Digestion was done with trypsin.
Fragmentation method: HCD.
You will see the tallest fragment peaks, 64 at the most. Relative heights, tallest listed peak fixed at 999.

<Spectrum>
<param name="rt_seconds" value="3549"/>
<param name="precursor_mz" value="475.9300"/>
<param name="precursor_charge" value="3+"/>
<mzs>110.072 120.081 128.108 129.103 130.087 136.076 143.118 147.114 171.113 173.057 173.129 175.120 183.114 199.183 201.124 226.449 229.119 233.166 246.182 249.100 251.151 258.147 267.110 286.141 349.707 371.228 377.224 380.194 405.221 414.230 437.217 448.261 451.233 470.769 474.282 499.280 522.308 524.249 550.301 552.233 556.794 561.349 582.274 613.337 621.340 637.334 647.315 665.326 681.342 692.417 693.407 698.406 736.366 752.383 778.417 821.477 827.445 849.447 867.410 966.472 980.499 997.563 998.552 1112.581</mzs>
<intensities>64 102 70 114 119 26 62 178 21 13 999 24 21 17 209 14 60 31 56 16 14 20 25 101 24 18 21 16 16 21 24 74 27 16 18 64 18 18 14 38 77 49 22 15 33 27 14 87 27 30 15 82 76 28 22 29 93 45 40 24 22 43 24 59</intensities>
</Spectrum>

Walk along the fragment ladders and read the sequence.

Precursor: m/z 475.9300; charge: 3+; neutral mass: 1424.768 Da.

Starting from water plus a proton (19.018), the y series reads from the C-terminus:
y1 147.114: +128.096 = K
y2 246.182: +99.068 = V
y3 377.224: +131.042 = M
y4 448.261: +71.037 = A
y5 561.349: +113.088 = L/I
y6 698.406: +137.057 = H
y7 827.445: +129.039 = E
y9 997.563: +170.118 = a gap, perhaps A + V, or G + L/I
y10 1112.581: +115.018 = D
Mass difference, last y ion to MH+: 313.19 = residues left unassigned

Putting the steps together: <gap 313.19>D<gap 170.118>EHLAMVK. This is not a full sequence. Each L may be isoleucine.

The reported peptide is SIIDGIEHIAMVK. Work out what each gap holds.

313.19 = SII (calculated 313.200)
170.118 = GI (calculated 170.106)
Its calculated mass is 1424.770 Da, and the precursor gives 1424.768.

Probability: 0.99
Marked peaks: 110.072 (imm. H); 129.103 (y1-H2O); 130.087 (y1-NH3); 143.118 (int. GI-CO); 147.114 (y1); 171.113 (int. GI); 173.057 (int. DG); 173.129 (a2); 183.114 (b2-H2O); 201.124 (b2); 229.119 (int. ID); 246.182 (y2); 249.100 (int. EH-H2O); 251.151 (int. HI); 267.110 (int. EH); 286.141 (int. IDG); 349.707 (y6^2+); 377.224 (y3); 380.194 (int. IEH); 405.221 (y7-H2O^2+); 414.230 (y7^2+); 437.217 (int. GIEH); 448.261 (y4); 451.233 (int. EHIA); 470.769 (y8^2+); 499.280 (y9^2+); 556.794 (y10^2+); 561.349 (y5); 613.337 (y11^2+); 698.406 (y6); 827.445 (y7); 997.563 (y9); 1112.581 (y10)